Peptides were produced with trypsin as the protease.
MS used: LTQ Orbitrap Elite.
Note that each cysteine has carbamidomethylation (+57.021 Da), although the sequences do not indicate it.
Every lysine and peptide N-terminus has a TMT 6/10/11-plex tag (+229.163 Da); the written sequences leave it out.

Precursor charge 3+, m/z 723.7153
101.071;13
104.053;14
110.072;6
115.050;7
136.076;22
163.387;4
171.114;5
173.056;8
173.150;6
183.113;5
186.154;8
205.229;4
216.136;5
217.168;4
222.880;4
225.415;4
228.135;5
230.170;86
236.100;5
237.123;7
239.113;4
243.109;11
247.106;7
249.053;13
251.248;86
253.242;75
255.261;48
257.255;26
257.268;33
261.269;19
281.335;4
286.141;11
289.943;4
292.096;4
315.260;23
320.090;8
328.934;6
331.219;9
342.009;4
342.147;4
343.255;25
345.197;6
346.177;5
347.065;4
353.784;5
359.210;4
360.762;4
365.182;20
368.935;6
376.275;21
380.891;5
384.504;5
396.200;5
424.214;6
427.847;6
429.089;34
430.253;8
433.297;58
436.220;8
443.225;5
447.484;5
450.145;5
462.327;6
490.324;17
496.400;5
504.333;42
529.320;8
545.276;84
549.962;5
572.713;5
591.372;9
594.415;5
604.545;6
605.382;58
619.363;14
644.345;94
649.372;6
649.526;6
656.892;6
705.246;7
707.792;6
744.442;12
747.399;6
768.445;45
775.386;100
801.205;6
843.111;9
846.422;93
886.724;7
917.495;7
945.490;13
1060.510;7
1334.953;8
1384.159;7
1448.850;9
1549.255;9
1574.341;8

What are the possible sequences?
EADVMAVDGGQVYTAGK
How sure: 99%

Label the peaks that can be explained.
775.386 b(5)+, 644.345 b(4)+, 846.422 b(6)+, 230.170 whole tag, 545.276 b(3)+, 433.297 y(2)+, 605.382 y(4)+, 768.445 y(5)+, 504.333 y(3)+, 136.076 immonium Y, 376.275 y(1)+, 104.053 immonium M, 945.490 b(7)+, 101.071 immonium Q, 243.109 int GGQ, 286.141 int ADV, 331.219 a(1)+, 430.253 b(2)+, 173.056 int DG, 115.050 int GG, 917.495 a(7)+, 1060.510 b(8)+, 228.135 int QV, 171.114 int AV, 359.210 b(1)+